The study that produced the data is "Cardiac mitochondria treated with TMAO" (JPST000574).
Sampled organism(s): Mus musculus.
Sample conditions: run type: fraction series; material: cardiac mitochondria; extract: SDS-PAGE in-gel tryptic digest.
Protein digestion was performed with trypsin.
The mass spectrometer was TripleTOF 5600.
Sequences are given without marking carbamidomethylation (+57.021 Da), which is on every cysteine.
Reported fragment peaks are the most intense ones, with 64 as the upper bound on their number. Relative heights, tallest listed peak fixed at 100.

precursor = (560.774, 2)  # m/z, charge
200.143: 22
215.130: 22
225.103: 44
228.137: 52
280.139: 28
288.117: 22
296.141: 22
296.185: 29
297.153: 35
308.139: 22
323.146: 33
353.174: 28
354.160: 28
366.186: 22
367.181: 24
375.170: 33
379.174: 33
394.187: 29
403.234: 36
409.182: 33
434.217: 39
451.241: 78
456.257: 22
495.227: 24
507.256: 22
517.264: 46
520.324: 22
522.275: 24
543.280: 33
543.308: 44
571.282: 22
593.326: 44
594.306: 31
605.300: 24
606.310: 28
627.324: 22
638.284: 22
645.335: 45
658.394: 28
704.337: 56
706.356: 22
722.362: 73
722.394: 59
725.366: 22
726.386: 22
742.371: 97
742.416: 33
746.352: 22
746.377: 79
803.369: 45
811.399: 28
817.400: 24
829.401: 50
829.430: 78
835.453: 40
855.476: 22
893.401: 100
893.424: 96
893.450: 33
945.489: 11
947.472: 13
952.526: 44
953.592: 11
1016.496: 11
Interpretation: NIM[Oxidation]TQNVER
Confidence: near certain
Modifications: oxidation on M3
Molecular formula: C44H77N15O17S
Calculated mass: 1119.5343 Da
Explained intensity: 20%
Bonds covered: 6 of 8
Source protein: Vesicle-associated membrane protein 8 (Vamp8, O70404)
Position in protein: 25-33
Organism: Mus musculus
Observed mass: 1119.533 Da
Stretches of unproven order: N1-I2, E8-R9
Ion assignments:
200.143 → a2
228.137 → b2
375.170 → b3
403.234 → y3
517.264 → y4
627.324 → y5-H2O
645.335 → y5
746.377 → y6
817.400 → b7
893.424 → y7